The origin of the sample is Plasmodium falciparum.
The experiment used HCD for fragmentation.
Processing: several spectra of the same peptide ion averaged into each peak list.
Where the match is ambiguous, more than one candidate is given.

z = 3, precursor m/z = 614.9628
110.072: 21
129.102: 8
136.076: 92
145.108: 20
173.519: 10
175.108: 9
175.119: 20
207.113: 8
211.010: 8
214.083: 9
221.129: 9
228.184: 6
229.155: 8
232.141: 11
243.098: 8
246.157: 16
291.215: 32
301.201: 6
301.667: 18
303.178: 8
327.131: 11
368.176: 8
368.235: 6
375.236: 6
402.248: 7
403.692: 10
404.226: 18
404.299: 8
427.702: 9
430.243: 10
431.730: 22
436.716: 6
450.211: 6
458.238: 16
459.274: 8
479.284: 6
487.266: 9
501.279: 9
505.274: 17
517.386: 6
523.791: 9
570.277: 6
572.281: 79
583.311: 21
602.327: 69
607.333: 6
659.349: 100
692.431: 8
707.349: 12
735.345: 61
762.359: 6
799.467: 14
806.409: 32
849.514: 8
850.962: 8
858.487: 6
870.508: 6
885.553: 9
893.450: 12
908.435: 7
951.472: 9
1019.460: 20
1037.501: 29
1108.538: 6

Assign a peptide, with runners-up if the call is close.
[+144.1021]-TPDNYASGSFGPTTAGR - 0.99

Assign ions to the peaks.
659.349,y7
136.076,imm Y
572.281,b4
602.327,y6
735.345,b5
145.108,whole tag
1019.460,b9-H2O
175.119,y1
404.226,y4
301.667,y6++
505.274,y5
246.157,b1
458.238,b3
893.450,y9
707.349,a5
232.141,y2
327.131,internal-PDN
430.243,a3
487.266,y5-H2O
303.178,y3
1108.538,y12